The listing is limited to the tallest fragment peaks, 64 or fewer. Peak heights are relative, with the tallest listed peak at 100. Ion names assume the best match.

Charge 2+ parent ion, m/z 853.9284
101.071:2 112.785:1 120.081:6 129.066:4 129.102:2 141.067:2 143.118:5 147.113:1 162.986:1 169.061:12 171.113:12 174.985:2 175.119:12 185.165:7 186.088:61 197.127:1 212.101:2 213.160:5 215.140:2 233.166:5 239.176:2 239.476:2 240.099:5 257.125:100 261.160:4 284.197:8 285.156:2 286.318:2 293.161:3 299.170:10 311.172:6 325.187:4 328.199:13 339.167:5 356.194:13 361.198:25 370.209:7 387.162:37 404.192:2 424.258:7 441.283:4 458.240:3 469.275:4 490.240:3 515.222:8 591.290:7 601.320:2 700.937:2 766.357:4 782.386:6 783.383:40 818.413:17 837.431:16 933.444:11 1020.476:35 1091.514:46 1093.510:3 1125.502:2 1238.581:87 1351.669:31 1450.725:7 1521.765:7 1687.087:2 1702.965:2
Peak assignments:
imm(Q) 101.07
imm(F) 120.08
internal AV-CO 143.12
b2-NH3 169.06
internal AV 171.11
y1 175.12
internal VL-CO 185.17
b2 186.09
internal LT-H2O 197.13
internal VL 213.16
internal LT 215.14
internal LF-CO 233.17
b3-NH3 240.10
b3 257.13
internal LF 261.16
internal AVL 284.20
internal QAV 299.17
a4 328.20
b4-NH3 339.17
b4 356.19
y2 361.20
a5 441.28
b5 469.28
y3 490.24
y4 591.29
y6 818.41
y7 933.44
y8 1020.48
y9 1091.51
y10 1238.58
y11 1351.67
y12 1450.73
y13 1521.77
First choice: GQAVLFASDNLTEWR
Estimated probability: 99%
Other possibilities: n/a
Mods: none | Chemical formula: C76H115N21O24 | Precursor error: -0.1 ppm | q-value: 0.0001 | Source protein: Sucrose-6-phosphate hydrolase (sacA, P07819)

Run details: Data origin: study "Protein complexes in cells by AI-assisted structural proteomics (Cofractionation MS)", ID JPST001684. This one is from Bacillus subtilis subsp. subtilis str. 168. Sample details: strain: 168. Proteins were subjected to digestion with trypsin. The instrument was Q Exactive.